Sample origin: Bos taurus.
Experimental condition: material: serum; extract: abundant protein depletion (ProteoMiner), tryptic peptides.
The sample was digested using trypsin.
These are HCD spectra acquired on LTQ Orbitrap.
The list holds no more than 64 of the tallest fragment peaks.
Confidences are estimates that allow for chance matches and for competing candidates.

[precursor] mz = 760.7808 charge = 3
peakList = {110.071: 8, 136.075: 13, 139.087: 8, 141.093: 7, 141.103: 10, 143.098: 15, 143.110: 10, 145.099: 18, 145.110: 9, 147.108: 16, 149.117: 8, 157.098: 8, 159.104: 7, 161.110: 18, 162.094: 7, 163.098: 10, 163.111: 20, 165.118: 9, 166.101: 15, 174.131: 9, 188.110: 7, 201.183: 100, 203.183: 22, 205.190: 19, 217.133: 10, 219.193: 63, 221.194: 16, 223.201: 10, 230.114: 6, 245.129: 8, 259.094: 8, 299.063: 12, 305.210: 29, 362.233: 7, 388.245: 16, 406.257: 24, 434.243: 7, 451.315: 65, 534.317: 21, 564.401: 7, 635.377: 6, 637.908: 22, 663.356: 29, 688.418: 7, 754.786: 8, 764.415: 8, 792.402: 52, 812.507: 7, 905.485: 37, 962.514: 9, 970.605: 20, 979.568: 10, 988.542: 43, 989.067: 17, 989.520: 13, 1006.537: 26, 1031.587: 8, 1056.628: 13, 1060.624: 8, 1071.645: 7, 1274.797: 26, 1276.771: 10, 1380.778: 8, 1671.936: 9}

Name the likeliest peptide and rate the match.
1. [+304.2054]-TQEELTPFFK[+304.2054]K[+304.2054] - 99%

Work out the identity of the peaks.
y1 = 451.315, b4 = 792.402, b5 = 905.485, cleaved tag = 305.210, b3 = 663.356, b6 = 1006.537, y5 = 1274.797, b1 = 406.257, y5++ = 637.908, b2 = 534.317, b6-NH3 = 989.520, precursor-H2O+++ = 754.786, y6++ = 688.418

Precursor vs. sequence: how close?
The calculated m/z is 760.7837, so the error is -3.8 ppm.

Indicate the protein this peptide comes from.
Apolipoprotein A-II (APOA2, P81644), residues 68 to 78.

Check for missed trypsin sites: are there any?
1 missed: after K10.